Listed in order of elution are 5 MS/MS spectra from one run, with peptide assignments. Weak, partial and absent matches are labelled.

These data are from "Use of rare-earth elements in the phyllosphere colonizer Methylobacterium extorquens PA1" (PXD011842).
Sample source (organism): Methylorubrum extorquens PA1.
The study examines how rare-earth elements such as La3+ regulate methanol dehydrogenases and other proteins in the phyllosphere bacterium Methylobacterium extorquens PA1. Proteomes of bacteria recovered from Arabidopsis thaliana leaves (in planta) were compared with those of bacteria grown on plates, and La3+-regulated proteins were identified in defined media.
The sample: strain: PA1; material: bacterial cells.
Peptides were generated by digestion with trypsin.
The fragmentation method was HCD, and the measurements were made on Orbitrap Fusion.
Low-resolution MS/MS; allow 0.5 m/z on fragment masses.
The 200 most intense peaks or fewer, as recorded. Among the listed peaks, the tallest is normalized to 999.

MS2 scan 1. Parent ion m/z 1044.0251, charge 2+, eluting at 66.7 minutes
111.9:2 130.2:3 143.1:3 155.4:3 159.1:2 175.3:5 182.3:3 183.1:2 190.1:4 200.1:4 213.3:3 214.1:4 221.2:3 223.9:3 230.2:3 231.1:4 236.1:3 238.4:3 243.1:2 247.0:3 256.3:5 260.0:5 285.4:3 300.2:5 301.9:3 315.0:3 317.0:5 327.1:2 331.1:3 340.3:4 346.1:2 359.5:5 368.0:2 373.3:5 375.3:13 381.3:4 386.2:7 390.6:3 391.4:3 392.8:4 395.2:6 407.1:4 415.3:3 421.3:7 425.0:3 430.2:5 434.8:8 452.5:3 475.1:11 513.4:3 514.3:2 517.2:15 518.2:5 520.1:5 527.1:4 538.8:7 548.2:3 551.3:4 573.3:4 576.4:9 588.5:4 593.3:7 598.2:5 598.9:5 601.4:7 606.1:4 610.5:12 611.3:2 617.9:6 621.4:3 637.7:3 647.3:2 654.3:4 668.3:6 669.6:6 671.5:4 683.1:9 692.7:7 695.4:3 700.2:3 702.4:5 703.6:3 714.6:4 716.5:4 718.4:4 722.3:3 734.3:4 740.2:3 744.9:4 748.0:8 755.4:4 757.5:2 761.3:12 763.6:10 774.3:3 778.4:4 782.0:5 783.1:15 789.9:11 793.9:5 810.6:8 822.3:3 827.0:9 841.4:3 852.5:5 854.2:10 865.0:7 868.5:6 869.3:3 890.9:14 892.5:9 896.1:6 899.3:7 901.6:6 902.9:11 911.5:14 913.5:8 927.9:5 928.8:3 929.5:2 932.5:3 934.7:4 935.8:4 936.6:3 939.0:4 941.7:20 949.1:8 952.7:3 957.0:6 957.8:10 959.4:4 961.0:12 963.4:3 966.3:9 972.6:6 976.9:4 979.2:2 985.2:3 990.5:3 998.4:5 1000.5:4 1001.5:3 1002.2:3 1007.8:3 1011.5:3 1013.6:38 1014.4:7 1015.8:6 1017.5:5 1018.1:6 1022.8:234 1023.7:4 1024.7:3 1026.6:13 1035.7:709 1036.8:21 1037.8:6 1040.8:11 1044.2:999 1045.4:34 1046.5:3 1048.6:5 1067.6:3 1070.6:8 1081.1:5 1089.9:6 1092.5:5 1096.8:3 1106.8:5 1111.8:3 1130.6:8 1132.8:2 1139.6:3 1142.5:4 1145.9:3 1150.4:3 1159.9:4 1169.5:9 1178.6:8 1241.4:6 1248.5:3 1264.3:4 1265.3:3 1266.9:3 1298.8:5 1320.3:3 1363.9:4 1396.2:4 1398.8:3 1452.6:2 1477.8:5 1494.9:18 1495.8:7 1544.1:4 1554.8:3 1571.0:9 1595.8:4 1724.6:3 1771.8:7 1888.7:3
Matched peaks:
- y5, 517.2
- y14, 1494.9
- y5 13C, 518.2
- y14 13C, 1495.8
Candidates, best first:
#1 [+43.0058]-RYETPPTELPITEAEAAR, probability 0.35
#2 other, probability 0.65
Measured neutral mass: 2086.036 Da

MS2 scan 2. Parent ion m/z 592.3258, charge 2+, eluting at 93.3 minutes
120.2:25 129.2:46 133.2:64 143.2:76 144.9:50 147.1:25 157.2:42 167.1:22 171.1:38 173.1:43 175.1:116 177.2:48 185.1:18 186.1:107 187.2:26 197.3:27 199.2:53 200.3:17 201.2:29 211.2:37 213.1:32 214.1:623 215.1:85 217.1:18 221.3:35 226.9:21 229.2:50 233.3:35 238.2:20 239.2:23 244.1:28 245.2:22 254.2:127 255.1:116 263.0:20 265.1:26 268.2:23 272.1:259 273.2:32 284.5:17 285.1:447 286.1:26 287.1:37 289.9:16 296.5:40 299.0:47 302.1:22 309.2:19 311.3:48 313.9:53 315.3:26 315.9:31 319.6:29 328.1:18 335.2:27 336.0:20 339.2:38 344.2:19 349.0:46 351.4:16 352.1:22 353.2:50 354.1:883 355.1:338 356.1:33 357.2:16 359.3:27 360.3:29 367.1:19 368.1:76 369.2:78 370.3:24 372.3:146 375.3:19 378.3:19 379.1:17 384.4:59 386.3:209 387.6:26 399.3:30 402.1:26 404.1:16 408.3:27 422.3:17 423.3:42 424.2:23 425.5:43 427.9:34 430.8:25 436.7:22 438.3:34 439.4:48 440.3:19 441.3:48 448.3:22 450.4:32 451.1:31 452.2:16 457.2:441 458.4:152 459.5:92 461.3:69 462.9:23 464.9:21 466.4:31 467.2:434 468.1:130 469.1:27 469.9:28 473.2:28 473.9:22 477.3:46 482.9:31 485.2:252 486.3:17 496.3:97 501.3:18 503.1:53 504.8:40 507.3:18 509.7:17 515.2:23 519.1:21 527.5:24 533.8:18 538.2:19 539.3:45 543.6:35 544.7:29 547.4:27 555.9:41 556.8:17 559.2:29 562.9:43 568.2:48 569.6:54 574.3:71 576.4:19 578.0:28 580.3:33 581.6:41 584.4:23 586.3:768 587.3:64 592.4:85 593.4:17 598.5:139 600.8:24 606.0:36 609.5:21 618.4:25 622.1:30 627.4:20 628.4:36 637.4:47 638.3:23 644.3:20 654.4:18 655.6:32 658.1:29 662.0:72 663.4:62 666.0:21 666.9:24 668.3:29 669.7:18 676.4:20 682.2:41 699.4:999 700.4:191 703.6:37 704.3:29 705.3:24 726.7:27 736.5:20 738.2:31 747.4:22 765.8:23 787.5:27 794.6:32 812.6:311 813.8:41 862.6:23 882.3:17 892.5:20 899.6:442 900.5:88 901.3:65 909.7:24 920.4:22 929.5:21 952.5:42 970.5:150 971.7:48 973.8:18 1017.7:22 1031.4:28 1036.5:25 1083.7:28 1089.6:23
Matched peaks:
- y1, 175.1
- y2, 272.1
- y3, 386.3
- y4, 457.2
- y5, 586.3
- y6, 699.4
- y7, 812.6
- y8, 899.6
- y9, 970.5
- b2, 214.1
- b3, 285.1
- b4, 372.3
- b5, 485.2
- b6, 598.5
- y2-H2O, 254.2
- b4-H2O, 354.1
- b5-H2O, 467.2
- a2, 186.1
- y4 13C, 458.4
- b5-H2O 13C, 468.1
- b5 13C, 486.3
- y5 13C, 587.3
- y6 13C, 700.4
- y8 13C, 900.5
Candidates, best first:
#1 [+43.0058]-GLASLLEANPR, probability 0.90
Chemical formula: C50H86N16O17
Precursor error: +1.1 ppm
Measured neutral mass: 1182.637 Da

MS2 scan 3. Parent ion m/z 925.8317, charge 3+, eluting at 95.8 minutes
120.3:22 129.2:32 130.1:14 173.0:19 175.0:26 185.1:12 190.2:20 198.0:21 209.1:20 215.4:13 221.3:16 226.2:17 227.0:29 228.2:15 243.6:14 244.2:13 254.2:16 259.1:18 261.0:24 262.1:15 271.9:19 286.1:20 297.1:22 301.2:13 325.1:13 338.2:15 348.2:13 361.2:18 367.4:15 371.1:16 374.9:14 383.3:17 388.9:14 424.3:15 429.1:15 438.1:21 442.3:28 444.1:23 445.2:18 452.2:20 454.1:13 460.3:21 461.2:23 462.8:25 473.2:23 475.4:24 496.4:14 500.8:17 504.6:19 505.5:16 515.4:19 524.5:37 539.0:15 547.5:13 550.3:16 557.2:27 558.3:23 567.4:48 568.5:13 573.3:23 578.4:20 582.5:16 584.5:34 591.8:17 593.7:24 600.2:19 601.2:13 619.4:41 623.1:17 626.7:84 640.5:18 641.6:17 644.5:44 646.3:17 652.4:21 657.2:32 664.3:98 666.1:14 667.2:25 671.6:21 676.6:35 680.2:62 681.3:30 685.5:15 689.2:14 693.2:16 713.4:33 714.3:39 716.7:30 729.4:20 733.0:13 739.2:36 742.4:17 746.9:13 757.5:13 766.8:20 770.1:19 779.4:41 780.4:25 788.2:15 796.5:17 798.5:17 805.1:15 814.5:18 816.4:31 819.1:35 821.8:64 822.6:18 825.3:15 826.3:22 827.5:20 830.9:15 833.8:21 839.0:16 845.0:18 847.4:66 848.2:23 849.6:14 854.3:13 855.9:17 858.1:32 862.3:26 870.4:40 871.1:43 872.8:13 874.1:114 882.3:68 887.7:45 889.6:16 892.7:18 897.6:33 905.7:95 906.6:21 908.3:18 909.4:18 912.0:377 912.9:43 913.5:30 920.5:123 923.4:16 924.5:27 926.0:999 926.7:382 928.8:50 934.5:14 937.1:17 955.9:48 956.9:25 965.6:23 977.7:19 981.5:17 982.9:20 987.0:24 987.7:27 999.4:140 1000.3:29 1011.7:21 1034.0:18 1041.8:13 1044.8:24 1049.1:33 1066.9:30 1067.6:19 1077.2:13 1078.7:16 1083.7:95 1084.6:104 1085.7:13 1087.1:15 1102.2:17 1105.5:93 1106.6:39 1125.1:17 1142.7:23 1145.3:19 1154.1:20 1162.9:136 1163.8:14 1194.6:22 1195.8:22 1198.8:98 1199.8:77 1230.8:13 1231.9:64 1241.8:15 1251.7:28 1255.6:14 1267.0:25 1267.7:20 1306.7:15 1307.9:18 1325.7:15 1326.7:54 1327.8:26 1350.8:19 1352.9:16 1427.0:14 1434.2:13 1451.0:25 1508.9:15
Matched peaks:
- y2, 361.2
- y3, 460.3
- y5, 644.5
- y7, 887.7
- y9, 1083.7
- y10, 1198.8
- y11, 1326.7
- y11^2+, 664.3
- y18^2+, 955.9
- y19^2+, 999.4
- y21^2+, 1105.5
- y22^2+, 1162.9
- y25^3+, 874.1
- b2, 244.2
- b4, 452.2
- b5, 567.4
- b6, 680.2
- b7, 779.4
- b9, 923.4
- b13, 1251.7
- b13^2+, 626.7
- b14, 1350.8
- b17^2+, 847.4
- b21^2+, 1066.9
- a1, 129.2
- b5 13C, 568.5
- b6 13C, 681.3
- b7 13C, 780.4
- y10 13C, 1199.8
- y11 13C, 1327.8
Candidates, best first:
#1 [+43.0058]-LSAHDLVSGISGAVVKDPVQDAIVWR, probability 0.75
#2 other, probability 0.25
Measured neutral mass: 2774.473 Da

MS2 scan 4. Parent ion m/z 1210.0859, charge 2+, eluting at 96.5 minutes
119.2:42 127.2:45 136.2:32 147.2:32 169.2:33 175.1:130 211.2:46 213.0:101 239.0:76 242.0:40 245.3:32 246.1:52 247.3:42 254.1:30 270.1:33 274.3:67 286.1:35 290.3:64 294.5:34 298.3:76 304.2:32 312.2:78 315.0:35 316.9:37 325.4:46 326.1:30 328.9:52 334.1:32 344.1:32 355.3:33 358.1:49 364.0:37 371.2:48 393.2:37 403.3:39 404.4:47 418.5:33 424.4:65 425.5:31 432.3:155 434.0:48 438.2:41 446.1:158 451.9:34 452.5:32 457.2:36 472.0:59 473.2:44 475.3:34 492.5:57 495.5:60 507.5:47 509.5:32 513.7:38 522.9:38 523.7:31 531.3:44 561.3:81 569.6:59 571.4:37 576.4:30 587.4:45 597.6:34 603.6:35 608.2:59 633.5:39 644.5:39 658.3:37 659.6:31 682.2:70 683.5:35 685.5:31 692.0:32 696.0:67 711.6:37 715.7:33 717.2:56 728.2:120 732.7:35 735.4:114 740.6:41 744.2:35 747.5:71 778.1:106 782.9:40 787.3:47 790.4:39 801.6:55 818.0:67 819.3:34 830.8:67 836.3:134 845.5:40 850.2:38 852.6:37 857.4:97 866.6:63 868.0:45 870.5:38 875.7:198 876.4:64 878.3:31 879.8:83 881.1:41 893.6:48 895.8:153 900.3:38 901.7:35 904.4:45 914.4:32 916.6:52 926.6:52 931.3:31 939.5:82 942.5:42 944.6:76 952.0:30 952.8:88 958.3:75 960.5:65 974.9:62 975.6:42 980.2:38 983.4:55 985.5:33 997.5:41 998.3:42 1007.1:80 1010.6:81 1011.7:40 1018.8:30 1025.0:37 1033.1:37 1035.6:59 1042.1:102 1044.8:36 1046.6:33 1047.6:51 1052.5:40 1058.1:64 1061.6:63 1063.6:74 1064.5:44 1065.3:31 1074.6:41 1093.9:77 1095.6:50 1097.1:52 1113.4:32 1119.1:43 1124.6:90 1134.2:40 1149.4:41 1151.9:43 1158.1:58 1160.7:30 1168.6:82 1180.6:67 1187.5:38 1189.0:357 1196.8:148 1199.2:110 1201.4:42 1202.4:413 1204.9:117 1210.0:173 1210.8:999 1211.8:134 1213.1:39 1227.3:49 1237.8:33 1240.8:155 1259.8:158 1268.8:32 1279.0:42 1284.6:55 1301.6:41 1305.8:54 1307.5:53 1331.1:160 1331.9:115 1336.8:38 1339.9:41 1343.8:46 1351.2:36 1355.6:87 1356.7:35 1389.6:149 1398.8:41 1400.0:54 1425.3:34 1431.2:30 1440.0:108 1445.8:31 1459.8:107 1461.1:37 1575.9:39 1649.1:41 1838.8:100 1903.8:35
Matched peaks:
- y1, 175.1
- y2, 290.3
- y3, 403.3
- y6, 747.5
- y8, 875.7
- y11, 1202.4
- y12, 1259.8
- y13, 1331.1
- y14, 1459.8
- y18^2+, 952.0
- b3, 446.1
- b6, 717.2
- b7, 845.5
- b8, 960.5
- b10, 1160.7
- b13, 1445.8
- b18, 1903.8
- b2-H2O, 315.0
- b8-H2O, 942.5
- a5, 576.4
- a9, 1061.6
- parent-H2O^2+, 1201.4
- y13 13C, 1331.9
Candidates, best first:
#1 [+43.0058]-EC[+57.0215]LASLKDEAGEVVGAAC[+57.0215]LIDR, probability 0.80
#2 EC[+57.0215]LASLK[+43.0058]DEAGEVVGAAC[+57.0215]LIDR, probability 0.05
#3 other, probability 0.15
Positional isomers that this scan does not fully resolve.
From protein: Orotate phosphoribosyltransferase (pyrE, A9VYY9)
Measured neutral mass: 2418.157 Da

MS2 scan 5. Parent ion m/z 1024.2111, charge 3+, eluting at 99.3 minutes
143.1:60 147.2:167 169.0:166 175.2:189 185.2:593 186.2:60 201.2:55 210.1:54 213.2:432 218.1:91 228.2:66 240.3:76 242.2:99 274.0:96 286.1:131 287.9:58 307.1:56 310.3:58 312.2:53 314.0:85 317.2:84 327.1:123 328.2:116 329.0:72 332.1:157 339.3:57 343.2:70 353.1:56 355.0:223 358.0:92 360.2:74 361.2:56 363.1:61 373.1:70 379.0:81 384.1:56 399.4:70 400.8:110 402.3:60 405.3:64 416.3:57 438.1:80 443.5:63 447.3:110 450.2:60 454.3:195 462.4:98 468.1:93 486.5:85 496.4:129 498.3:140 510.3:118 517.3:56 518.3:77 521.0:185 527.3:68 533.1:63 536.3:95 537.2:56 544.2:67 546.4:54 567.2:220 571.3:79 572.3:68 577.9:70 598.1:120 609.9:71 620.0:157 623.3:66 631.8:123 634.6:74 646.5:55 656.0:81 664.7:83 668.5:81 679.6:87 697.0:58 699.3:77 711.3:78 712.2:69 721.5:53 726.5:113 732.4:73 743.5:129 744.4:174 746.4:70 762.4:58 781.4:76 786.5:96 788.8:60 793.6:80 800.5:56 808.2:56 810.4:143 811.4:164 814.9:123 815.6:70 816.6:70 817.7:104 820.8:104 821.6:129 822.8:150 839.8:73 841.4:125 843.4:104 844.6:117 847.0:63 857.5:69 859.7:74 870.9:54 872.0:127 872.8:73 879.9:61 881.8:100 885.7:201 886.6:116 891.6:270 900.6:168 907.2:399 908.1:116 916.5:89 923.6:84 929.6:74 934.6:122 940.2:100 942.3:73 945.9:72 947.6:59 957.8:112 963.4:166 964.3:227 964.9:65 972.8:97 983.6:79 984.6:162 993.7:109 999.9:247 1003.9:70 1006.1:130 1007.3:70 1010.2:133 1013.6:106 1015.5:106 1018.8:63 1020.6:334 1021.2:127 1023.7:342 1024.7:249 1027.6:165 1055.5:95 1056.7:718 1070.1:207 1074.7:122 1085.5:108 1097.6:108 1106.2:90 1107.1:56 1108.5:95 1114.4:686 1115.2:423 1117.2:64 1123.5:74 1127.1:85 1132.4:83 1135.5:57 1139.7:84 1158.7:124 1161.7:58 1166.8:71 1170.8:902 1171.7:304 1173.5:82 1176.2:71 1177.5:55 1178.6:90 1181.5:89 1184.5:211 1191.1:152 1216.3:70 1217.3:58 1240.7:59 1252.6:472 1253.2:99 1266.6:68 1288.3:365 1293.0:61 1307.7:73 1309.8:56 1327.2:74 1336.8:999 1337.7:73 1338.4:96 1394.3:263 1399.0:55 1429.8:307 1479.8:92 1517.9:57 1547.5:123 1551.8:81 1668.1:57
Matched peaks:
- y1, 147.2
- y3, 317.2
- y6, 646.5
- y7, 743.5
- y19^2+, 907.2
- y22^2+, 1056.7
- y23^2+, 1114.4
- y24^2+, 1170.8
- y25^2+, 1252.6
- b2, 213.2
- b5, 496.4
- b6, 567.2
- b8, 843.4
- b14, 1429.8
- a2, 185.2
- b10-H2O or b21-H2O^2+, 1027.6
Candidates, best first:
#1 LVADPAYIDSVLGDGASRAEAIAAPTLDAVK selected as M+1, probability 0.99
Chemical formula: C135H221N35O46
From protein: Tryptophan--tRNA ligase (trpS, Q8RP97)
Measured neutral mass: 3069.611 Da (M+1 peak)